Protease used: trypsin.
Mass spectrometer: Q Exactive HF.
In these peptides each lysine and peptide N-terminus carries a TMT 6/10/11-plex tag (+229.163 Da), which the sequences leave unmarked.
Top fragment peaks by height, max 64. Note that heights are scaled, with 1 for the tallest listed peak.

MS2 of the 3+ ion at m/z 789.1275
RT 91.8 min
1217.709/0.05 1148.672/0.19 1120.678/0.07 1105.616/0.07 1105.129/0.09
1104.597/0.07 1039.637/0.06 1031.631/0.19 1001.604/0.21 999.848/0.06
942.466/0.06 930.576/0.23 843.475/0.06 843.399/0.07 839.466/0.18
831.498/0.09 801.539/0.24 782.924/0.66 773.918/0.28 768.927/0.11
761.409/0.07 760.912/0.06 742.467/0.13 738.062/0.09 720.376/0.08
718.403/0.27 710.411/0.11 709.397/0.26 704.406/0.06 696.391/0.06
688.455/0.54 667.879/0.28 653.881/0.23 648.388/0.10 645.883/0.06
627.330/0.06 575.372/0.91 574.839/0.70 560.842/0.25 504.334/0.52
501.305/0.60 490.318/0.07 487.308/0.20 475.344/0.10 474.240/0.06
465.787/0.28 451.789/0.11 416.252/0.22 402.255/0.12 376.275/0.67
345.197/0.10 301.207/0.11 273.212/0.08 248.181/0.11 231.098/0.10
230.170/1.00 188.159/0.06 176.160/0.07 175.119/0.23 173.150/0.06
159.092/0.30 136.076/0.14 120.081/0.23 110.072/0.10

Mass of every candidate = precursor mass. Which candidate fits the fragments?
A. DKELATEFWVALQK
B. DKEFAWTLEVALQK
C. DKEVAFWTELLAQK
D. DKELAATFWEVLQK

C (DKEVAFWTELLAQK). How many b and y ions match? 10 for A, 7 for B, 19 for C and 8 for D.

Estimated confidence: almost certain, 99%
Fragment matches: y1 at 376.28; y2 at 504.33; y3 at 575.37; y4 at 688.46; y5 at 801.54; y7 at 1031.63; y8 at 1217.71; b1 at 345.20; b3 at 831.50; b3++ at 416.25; b4++ at 465.79; b5 at 1001.60; b5++ at 501.31; b6 at 1148.67; b6++ at 574.84; b7++ at 667.88; b8++ at 718.40; b9++ at 782.92; b10++ at 839.47; y2-NH3 at 487.31; b8-H2O++ at 709.40; b9-H2O++ at 773.92; a6 at 1120.68; int(TE) at 231.10; imm. F at 120.08; imm. W at 159.09; intact tag at 230.17